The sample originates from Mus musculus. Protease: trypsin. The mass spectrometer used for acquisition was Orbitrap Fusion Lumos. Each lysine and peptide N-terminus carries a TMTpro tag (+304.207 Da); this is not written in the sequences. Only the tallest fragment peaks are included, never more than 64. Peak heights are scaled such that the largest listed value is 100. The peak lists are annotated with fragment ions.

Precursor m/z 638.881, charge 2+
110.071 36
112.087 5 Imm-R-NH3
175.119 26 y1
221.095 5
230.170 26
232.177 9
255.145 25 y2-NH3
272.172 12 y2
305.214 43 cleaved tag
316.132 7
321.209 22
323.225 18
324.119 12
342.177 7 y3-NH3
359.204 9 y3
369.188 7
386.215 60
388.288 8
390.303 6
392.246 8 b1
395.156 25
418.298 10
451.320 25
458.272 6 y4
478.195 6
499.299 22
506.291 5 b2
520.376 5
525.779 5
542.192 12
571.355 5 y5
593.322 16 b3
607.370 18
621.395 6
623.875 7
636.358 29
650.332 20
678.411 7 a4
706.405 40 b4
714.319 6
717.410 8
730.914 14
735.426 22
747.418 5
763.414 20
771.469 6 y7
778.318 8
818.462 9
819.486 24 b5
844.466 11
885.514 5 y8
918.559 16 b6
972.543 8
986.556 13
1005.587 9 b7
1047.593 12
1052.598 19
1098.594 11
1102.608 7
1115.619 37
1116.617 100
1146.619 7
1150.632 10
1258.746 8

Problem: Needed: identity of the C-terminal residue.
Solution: It is arginine (R).

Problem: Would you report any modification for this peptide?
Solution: No, none.

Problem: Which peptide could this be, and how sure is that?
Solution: SNSIIVSPR
Conf.: firm

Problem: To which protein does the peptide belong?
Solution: DNA excision repair protein ERCC-1 (Ercc1, P07903), residues 98 to 106.

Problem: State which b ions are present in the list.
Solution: b1, b2, b3, b4, b5, b6 and b7.